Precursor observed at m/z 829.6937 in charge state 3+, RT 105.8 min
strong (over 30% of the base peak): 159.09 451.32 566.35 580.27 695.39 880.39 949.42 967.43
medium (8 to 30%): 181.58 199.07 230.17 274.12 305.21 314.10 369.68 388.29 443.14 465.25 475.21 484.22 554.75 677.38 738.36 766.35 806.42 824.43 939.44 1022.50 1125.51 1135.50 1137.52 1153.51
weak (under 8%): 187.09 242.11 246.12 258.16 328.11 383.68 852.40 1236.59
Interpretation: (tmtpro)-C(cam)DWNSWVDT(ph)DEEDK(tmtpro) - very high, 99%
Mods: a TMTpro tag on the N-terminus, carbamidomethylation on C1, phosphorylation on T9 and a TMTpro tag on K14 | Formula: C91[13C]14H154N21[15N]4O40PS | Calculated monoisotopic mass: 2486.0594 Da | From protein: HSP90 co-chaperone p23 (PF3D7_1453700, Q8IKU1) | Location: 97-110 | Order taken from the database: V7-D10
Marked peaks: y1 at 451.32, y2 at 566.35, y3 at 695.39, y4 at 824.43, b1 at 465.25, b2 at 580.27, b3 at 766.35, b4 at 880.39, b5 at 967.43, b6 at 1153.51, y3-H2O at 677.38, y4-H2O at 806.42, y6-H3PO4 at 1022.50, y7-H3PO4 at 1137.52, y8-H3PO4 at 1236.59, b5-H2O at 949.42, b6-H2O at 1135.50, a3 at 738.36, a4 at 852.40, a5 at 939.44, a6 at 1125.51, int SW-CO at 246.12, int SW at 274.12, imm W at 159.09, intact tag at 305.21

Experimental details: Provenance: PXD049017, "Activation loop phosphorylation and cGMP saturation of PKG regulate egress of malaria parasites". The sample was prepared from Plasmodium falciparum 3D7. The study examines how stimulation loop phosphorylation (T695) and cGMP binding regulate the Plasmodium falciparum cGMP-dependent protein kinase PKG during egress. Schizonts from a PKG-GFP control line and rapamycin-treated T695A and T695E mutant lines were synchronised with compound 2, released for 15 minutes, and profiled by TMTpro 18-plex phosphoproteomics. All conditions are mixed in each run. Recorded for this sample: strain: 3D7; material: schizonts; treatment: compound 2 for 2 h then washout for 15 min; extract: phosphopeptides (SMOAC TiO2 and Fe-NTA), high pH reversed-phase fraction; tmt mix: PKG-GFP control, pkg T695A and pkg T695E lines (rapamycin treated), 3 biological x 2 technical replicates; fraction: 4. The digest was prepared with trypsin. Spectra were recorded on Orbitrap Eclipse using HCD fragmentation.